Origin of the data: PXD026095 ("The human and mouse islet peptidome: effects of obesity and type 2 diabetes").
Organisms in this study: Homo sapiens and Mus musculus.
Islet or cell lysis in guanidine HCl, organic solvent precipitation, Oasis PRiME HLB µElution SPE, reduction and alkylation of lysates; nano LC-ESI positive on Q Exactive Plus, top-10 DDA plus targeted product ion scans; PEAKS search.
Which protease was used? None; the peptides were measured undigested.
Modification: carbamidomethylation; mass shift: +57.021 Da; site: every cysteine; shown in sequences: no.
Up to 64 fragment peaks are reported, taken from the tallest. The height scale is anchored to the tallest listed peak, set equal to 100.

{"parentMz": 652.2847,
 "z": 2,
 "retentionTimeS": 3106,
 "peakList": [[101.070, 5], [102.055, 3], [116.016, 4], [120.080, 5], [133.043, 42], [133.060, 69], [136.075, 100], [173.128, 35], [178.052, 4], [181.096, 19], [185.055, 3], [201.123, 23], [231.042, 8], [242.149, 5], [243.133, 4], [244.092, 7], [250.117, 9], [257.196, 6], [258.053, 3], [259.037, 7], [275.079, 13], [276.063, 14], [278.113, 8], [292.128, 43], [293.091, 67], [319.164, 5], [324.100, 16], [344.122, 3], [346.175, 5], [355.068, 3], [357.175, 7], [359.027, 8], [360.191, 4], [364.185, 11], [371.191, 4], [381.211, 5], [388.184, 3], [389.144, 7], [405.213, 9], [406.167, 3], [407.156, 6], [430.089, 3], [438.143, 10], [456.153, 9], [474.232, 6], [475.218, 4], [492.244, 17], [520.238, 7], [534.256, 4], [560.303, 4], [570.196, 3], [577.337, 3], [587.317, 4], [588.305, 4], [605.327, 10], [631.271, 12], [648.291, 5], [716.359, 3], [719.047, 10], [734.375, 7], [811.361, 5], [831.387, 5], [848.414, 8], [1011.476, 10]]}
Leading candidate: SLYQLENYCN - 0.99
Modified residues: only the fixed ones; Chemical formula: C56H82N14O20S; Monoisotopic mass: 1302.5551 Da; Mass error: -0.2 ppm; Share of listed intensity explained: 82%; Cleavages seen: 8 of 9; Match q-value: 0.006; Observed mass: 1302.555 Da
Assignments: y1 (133.060); y2 (293.091); y3 (456.153); y4 (570.196); b2 (201.123); b3 (364.185); b4 (492.244); b5 (605.327); b6 (734.375); b7 (848.414); b8 (1011.476); y2-18 (275.079); y2-17 (276.063); y3-18 (438.143); b3-18 (346.175); b4-18 (474.232); b4-17 (475.218); b5-18 (587.317); b5-17 (588.305); b6-18 (716.359); b7-17 (831.387); a2 (173.128); int. QL (242.149); int. LE (243.133); int. EN (244.092); int. NY-28 (250.117); int. NY (278.113); int. YQ (292.128); int. YC (324.100); int. LEN (357.175); int. QLE (371.191); int. ENY-18 (389.144); int. LYQ (405.213); int. ENY (407.156); int. LENY (520.238); int. YQLE (534.256); Q immonium (101.070); E immonium (102.055); C(cam) immonium (133.043); Y immonium (136.075)